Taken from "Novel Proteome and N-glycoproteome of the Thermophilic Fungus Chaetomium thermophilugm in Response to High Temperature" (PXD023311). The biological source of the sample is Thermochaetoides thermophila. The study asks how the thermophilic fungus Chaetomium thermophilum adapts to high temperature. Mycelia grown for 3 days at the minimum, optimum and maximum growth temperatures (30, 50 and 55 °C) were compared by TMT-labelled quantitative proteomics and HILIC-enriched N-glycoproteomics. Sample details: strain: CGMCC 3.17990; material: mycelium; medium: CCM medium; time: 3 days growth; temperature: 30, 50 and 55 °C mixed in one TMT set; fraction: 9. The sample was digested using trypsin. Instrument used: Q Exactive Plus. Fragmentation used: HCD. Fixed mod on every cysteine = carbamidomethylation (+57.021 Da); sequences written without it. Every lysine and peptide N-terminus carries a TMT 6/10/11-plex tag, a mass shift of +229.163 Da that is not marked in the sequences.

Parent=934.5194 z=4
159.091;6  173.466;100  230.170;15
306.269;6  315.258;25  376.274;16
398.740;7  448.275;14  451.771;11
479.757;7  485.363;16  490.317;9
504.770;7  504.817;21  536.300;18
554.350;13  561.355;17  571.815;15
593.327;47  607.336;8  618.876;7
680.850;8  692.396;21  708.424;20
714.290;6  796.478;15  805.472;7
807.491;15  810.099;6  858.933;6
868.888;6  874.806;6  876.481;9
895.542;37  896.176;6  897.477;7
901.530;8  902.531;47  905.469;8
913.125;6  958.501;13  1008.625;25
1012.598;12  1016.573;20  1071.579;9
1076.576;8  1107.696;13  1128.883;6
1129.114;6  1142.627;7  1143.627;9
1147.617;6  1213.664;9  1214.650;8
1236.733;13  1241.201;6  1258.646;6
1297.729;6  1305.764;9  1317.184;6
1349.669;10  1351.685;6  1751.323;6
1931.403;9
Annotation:
376.274	y1 +K
490.317	y2 +N
561.355	y3 +A
708.424	y4 +F
807.491	y5 +V
958.501	b7
1071.579	b8 +L
1142.627	b9 +A
1213.664	b10 +A
1351.685	b21++
554.350	b3-H2O
1214.650	b18-NH3++
315.258	a1
230.170	intact tag
1143.627	b9 iso1
Rank 1: LQTAADELAAM(ox)LNEEELKDAALLVFANK [probable, 90%]
Molecular formula: C157[13C]12H279N36[15N]3O52S
Theoretical neutral mass: 3734.0421 Da
Precursor error: +1.7 ppm
Explained intensity: 22%
Measured neutral mass: 3734.048 Da
Order not shown by the fragments: L1-E7, M11-A21